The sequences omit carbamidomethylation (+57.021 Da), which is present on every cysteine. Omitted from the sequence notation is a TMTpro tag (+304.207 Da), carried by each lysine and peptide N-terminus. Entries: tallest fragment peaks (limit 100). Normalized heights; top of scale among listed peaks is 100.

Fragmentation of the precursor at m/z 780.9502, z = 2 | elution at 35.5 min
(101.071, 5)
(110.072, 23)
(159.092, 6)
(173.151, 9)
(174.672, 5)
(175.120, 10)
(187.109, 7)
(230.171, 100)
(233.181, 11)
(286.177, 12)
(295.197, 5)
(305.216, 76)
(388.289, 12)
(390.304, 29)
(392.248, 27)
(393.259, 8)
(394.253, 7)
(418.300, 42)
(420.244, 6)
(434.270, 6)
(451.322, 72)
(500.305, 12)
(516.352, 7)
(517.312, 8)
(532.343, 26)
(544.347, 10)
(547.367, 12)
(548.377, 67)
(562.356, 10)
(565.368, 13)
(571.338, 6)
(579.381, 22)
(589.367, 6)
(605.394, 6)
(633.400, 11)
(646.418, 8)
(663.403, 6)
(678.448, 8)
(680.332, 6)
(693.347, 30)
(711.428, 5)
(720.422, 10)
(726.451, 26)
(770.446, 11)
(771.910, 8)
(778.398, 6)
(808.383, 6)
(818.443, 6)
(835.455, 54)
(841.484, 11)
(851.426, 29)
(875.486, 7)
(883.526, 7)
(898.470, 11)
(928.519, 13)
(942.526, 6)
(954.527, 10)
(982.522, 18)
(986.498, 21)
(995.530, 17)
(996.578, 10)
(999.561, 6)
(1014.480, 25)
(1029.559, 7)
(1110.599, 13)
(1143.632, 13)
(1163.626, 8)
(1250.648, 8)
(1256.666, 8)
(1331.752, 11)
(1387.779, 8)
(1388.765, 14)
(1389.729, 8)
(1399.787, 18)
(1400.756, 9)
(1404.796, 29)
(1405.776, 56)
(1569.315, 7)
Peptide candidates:
1) LNTSDFQK, near certain, 99%
Elemental formula: C57[13C]14H115N13[15N]4O21; Theoretical neutral mass: 1559.8805 Da; Precursor mass error: +3.5 ppm; Intensity explained: 35%; Source protein: Proline-rich AKT1 substrate 1 (Akt1s1, Q9D1F4); Location: 245-252; Taxon: Mus musculus; Observed mass: 1559.886 Da; Order not fixed by the main ion series: none
Peak labels:
* 101.071 = imm. Q
* 305.216 = intact tag
* 390.304 = a1
* 418.300 = b1
* 451.322 = y1
* 532.343 = b2
* 562.356 = y2-NH3
* 579.381 = y2
* 605.394 = a3
* 633.400 = b3
* 720.422 = b4
* 726.451 = y3
* 835.455 = b5
* 841.484 = y4
* 928.519 = y5
* 954.527 = a6
* 982.522 = b6
* 1029.559 = y6

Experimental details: The biological material was derived from Mus musculus. Sample conditions: material: medial prefrontal cortex. Proteins were proteolysed with trypsin. What were the spectra measured on? Orbitrap Fusion Lumos.